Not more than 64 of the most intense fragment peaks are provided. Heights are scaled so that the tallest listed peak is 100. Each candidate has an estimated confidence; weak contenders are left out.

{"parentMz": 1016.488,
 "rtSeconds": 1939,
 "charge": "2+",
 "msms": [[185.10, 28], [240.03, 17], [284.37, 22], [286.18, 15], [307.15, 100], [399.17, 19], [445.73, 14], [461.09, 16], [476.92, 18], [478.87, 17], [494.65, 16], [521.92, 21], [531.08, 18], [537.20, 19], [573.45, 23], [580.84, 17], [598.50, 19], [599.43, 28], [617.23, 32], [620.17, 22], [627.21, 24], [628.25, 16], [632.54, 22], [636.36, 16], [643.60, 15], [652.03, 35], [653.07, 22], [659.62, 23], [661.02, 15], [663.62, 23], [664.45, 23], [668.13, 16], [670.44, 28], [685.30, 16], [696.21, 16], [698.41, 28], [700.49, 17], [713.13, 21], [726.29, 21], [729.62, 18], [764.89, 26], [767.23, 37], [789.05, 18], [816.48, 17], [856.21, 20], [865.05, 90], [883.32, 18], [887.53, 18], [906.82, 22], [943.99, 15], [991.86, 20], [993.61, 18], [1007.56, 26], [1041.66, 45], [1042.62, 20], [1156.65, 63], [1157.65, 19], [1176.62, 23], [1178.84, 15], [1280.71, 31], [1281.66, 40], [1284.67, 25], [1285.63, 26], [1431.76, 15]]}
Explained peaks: 537.20 [y5] | 652.03 [y6] | 1041.66 [y11] | 1156.65 [y12] | 1284.67 [y13] | 1431.76 [y14] | 767.23 [y15^2] | 816.48 [y16^2] | 865.05 [y17^2] | 1176.62 [b12] | 185.10 [b2-H2O] | 286.18 [b3-H2O] | 573.45 [a6] | 856.21 [y8 or y17-H2O^2] | 1007.56 [precursor-H2O^2] | 1042.62 [y11 M+1] | 1157.65 [y12 M+1]
Peptide: TTTPVTFKDGGAFGDGTMTK
Confidence in the match: high
Modifications: none
Chemical formula: C88H138N22O31S
Theoretical neutral mass: 2030.9619 Da
Share of listed intensity explained: 33%
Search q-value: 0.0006
From protein: Cellulosome anchoring protein cohesin region (Ccel_0728, B8I7V0)
Measured neutral mass: 2030.961 Da
Residues whose order the peaks leave open: G10-A12, F13-G14, G16-K20

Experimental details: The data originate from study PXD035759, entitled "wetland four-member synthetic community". The sample: organism: Ruminiclostridium cellulolyticum + Desulfovibrio vulgaris + Methanospirillum hungatei + Methanosaeta concilii; strain: H10 + Hildenborough + JF-1 + GP6; material: cells (quad-culture cell pellet); medium: modified VM medium with 10 g/L cellulose. The proteins had been digested by trypsin. Fragment spectra were generated by HCD and measured on LTQ Orbitrap Elite. Fragment masses are of low resolution, good to about 0.5 m/z.